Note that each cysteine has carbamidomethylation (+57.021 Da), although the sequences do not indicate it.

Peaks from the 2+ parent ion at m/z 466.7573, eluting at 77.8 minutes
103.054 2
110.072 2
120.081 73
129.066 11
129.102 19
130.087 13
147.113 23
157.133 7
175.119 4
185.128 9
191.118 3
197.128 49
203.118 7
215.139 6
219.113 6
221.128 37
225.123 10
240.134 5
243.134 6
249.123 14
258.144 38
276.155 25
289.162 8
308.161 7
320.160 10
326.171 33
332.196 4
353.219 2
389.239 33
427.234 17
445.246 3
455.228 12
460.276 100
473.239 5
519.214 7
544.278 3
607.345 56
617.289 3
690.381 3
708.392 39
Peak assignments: 120.081 [Imm-F]; 129.102 [y1-H2O]; 130.087 [y1-NH3]; 147.113 [y1]; 157.133 [AL-CO internal]; 185.128 [AL internal]; 191.118 [FA-CO internal]; 197.128 [a2]; 215.139 [IT internal]; 219.113 [FA internal]; 221.128 [TF-CO internal]; 225.123 [b2]; 243.134 [LE internal]; 249.123 [TF internal]; 258.144 [y2-H2O]; 276.155 [y2]; 308.161 [b3-H2O]; 320.160 [TFA internal]; 326.171 [b3]; 332.196 [FAL internal]; 389.239 [y3]; 445.246 [a4]; 455.228 [b4-H2O]; 460.276 [y4]; 473.239 [b4]; 544.278 [b5]; 607.345 [y5]; 690.381 [y6-H2O]; 708.392 [y6]
Putative peptide: (-17.03)-QITFALEK (0.99)
Mods: cyclisation to pyroglutamate on the N-terminus | Calculated mass: 931.5015 Da | Mass error: -1.5 ppm | Intensity explained: 91% | Protein's organism: Drosophila melanogaster

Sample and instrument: The sample comes from Drosophila melanogaster. Recorded for this sample: strain: w1118; material: sperm from seminal vesicles; time: 7 days old; medium: cornmeal medium. Protein cleavage by trypsin. Acquired on Q Exactive.